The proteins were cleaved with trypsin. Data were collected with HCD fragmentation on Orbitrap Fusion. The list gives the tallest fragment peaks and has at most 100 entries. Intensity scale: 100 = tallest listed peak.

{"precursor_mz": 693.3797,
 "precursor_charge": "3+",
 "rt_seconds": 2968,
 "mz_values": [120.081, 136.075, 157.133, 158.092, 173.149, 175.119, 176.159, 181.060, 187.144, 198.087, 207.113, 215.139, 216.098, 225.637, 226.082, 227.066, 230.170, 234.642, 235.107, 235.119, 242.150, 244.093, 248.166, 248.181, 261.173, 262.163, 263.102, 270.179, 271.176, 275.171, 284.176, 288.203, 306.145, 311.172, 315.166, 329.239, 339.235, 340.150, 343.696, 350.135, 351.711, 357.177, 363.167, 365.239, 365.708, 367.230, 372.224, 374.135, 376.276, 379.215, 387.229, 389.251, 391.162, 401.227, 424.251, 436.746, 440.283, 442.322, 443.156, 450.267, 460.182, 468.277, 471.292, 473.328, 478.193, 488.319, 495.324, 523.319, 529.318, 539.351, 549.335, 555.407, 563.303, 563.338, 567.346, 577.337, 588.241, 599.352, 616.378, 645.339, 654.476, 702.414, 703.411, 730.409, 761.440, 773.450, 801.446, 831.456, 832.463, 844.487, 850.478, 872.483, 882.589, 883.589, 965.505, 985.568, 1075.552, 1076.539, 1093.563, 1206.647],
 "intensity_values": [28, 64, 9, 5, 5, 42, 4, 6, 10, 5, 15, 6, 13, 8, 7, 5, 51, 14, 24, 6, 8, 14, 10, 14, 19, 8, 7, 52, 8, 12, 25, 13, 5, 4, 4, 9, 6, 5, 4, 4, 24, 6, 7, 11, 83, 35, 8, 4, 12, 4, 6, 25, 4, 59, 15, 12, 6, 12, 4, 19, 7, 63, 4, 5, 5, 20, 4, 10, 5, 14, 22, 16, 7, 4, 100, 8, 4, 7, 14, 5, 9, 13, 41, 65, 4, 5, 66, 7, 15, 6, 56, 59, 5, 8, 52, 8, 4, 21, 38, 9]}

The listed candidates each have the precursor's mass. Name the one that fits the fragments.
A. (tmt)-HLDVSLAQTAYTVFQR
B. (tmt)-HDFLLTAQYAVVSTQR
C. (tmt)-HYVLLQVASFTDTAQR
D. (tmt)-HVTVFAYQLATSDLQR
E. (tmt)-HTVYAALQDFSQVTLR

E, which is (tmt)-HTVYAALQDFSQVTLR. Matches among the b and y ions: 2 for A, 3 for B, 2 for C, 4 for D and 22 for E.

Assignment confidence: 99%
Fragment matches:
567.346 b3
365.708 b4++
801.446 b5
730.409 b4
136.075 Imm-Y
468.277 b2
401.227 b5++
872.483 b6
850.478 y7
965.505 y8
230.170 tag ion
175.119 y1
703.411 y6
1093.563 y9
367.230 b1
120.081 Imm-F
389.251 y3
284.176 b3++
235.107 int(YA)
549.335 b3-H2O
1076.539 y9-NH3
488.319 y4
450.267 b2-H2O
832.463 y7-H2O
207.113 int(YA-CO)
234.642 b2++
244.093 int(QD)
539.351 a3
616.378 y5
288.203 y2
216.098 int(SQ)
702.414 a4
275.171 b3-H2O++
436.746 b6++
187.144 int(TL-CO)
1206.647 y10
985.568 b7
225.637 b2-H2O++
271.176 y2-NH3
242.150 int(LQ)
372.224 y3-NH3
599.352 y5-NH3
263.102 int(DF)
363.167 int(FSQ)
440.283 a2
844.487 a6
339.235 a1
215.139 int(TL)
357.177 int(LQD)
306.145 int(YAA)
198.087 int(SQ-H2O)
158.092 y1-NH3
773.450 a5
478.193 int(QDFS)
1075.552 y9-H2O
343.696 y6-NH3++
471.292 y4-NH3
315.166 int(SQV)
391.162 int(QDF)
350.135 int(DFS)